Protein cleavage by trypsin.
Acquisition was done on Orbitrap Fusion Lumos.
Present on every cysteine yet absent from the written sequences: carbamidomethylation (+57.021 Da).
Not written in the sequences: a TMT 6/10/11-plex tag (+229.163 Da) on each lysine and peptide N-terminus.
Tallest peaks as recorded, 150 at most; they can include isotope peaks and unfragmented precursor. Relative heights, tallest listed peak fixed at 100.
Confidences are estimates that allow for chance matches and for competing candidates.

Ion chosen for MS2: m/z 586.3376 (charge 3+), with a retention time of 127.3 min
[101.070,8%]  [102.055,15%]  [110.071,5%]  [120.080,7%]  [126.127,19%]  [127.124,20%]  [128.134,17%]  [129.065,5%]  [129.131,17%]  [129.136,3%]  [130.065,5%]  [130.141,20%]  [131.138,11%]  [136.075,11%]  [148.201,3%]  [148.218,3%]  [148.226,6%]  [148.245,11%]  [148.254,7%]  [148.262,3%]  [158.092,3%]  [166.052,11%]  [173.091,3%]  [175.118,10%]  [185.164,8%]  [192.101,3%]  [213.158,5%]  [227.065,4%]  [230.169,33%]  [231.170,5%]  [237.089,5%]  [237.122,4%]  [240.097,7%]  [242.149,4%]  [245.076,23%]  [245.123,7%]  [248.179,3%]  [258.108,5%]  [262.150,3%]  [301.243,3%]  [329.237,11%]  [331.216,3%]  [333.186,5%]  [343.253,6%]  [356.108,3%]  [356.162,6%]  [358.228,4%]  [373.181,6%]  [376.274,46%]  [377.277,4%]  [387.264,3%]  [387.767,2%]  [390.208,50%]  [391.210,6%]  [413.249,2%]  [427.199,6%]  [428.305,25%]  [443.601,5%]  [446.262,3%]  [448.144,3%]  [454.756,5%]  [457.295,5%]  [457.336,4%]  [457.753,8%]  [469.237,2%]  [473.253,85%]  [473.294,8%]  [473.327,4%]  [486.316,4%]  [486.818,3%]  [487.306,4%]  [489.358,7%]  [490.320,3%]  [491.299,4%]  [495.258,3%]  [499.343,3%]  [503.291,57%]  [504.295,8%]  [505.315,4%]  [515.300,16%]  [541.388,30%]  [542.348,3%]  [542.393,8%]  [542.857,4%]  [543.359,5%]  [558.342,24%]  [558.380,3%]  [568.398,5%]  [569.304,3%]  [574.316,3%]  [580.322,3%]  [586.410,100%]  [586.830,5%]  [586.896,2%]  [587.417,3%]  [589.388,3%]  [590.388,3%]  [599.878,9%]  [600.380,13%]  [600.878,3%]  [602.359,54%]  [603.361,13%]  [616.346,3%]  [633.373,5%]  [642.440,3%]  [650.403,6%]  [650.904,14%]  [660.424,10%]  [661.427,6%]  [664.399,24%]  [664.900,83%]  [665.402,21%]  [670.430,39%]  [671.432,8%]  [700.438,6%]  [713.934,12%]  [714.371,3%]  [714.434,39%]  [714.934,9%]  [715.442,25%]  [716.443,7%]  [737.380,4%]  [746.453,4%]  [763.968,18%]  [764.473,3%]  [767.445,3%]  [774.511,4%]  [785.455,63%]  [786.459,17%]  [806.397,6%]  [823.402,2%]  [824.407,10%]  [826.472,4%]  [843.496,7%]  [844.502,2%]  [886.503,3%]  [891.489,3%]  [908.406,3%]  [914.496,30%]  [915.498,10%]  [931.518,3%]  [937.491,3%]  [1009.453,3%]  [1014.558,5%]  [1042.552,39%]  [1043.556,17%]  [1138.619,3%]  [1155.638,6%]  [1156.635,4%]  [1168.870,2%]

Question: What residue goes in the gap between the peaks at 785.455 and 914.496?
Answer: The gap equals 129.041 and corresponds to glutamate (E), which has a residue mass of 129.043.

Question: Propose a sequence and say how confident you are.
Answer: VVIEDEQLVLGASR, probability 99%

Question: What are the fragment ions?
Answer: 175.118 -> y1 | 262.150 -> y2 | 333.186 -> y3 | 390.208 -> y4 | 503.291 -> y5 | 602.359 -> y6 | 358.228 -> y7++ | 843.496 -> y8 | 329.237 -> b1 | 428.305 -> b2 | 541.388 -> b3 | 670.430 -> b4 | 785.455 -> b5 | 914.496 -> b6 | 1042.552 -> b7 | 1155.638 -> b8 | 158.092 -> y1-NH3 | 245.123 -> y2-NH3 | 373.181 -> y4-NH3 | 826.472 -> y8-NH3 | 413.249 -> y8-H2O++ | 767.445 -> b5-H2O | 1138.619 -> b8-NH3 | 301.243 -> a1 | 642.440 -> a4 | 886.503 -> a6 | 1014.558 -> a7 | 242.149 -> internal-LGA | 101.070 -> Q immonium | 102.055 -> E immonium | 230.169 -> whole tag | 126.127 -> reporter | 127.124 -> reporter | 128.134 -> reporter | 129.131 -> reporter | 129.136 -> reporter | 130.141 -> reporter | 131.138 -> reporter | 231.170 -> whole tag iso1 | 391.210 -> y4 iso1 | 504.295 -> y5 iso1 | 542.393 -> b3 iso1 | 603.361 -> y6 iso1 | 671.432 -> b4 iso1 | 786.459 -> b5 iso1 | 844.502 -> y8 iso1 | 915.498 -> b6 iso1 | 1043.556 -> b7 iso1 | 1156.635 -> b8 iso1

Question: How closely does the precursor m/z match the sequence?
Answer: Calculated m/z 586.3384 implies an error of -1.4 ppm.

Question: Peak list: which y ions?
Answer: y1, y2, y3, y4, y5, y6, y7 and y8.